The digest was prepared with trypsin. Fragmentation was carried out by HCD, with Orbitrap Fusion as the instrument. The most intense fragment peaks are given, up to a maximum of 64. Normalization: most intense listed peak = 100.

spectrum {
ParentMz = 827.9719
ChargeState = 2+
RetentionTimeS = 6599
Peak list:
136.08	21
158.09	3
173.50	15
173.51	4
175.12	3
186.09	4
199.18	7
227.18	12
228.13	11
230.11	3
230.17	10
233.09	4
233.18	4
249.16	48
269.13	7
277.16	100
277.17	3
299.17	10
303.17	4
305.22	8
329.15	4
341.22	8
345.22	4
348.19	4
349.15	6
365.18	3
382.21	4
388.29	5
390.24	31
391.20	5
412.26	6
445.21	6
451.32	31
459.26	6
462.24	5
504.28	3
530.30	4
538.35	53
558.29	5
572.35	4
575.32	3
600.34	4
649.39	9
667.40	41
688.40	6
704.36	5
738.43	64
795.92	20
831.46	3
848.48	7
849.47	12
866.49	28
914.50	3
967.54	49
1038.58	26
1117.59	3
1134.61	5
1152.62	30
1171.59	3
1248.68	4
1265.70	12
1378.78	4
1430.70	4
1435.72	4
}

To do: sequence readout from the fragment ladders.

The precursor is at m/z 827.9719, its charge is 2+, and its neutral mass is 1653.929 Da.

From the C-terminus, the y series, with water plus one proton (19.018) as its origin:
y1 451.32: +432.30 = K(+304.21)
y2 538.35: +87.03 = S
y3 667.40: +129.05 = E
y4 738.43: +71.03 = A
y5 866.49: +128.06 = Q
y6 967.54: +101.05 = T
y7 1038.58: +71.04 = A
y8 1152.62: +114.04 = N
y9 1265.70: +113.08 = L/I
y10 1378.78: +113.08 = L/I
Final y -> MH+: 276.16 = a gap, perhaps L/I + Y

b ions in order from the N-terminus, measured from a proton (1.007):
b2 277.16: +276.15 = a gap, perhaps L/I + Y
b3 390.24: +113.08 = L/I
b ion 688.40: +298.16 = a stretch that the mass alone does not identify
b ion 1117.59: +429.19 = a stretch that the mass alone does not identify
Interval from the last b ion to the full peptide (MH+ less H2O): 519.34 = a gap, perhaps K(+304.21) + S

Result: [276.15]LLNATQAESK[+304.2071], incomplete where a mass is shown. L stands for leucine or isoleucine, which have the same mass.

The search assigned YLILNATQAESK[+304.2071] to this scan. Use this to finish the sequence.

Gap 276.15 -> YL (276.147)
The whole peptide comes to 1653.926 Da, against 1653.929 measured.

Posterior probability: 99%
Ion assignments: 136.08 -> Y immonium; 158.09 -> internal NA-CO; 186.09 -> internal NA; 199.18 -> internal LI-CO; 227.18 -> internal LI; 228.13 -> internal LN; 230.11 -> internal TQ; 249.16 -> a2; 277.16 -> b2; 299.17 -> internal LNA; 305.22 -> cleaved tag; 341.22 -> internal ILN; 390.24 -> b3; 412.26 -> internal ILNA; 451.32 -> y1; 538.35 -> y2; 600.34 -> b5-NH3; 649.39 -> y3-H2O; 667.40 -> y3; 688.40 -> b6; 738.43 -> y4; 848.48 -> y5-H2O; 849.47 -> y5-NH3; 866.49 -> y5; 967.54 -> y6; 1038.58 -> y7; 1117.59 -> b10; 1134.61 -> y8-H2O; 1152.62 -> y8; 1248.68 -> y9-NH3; 1265.70 -> y9; 1378.78 -> y10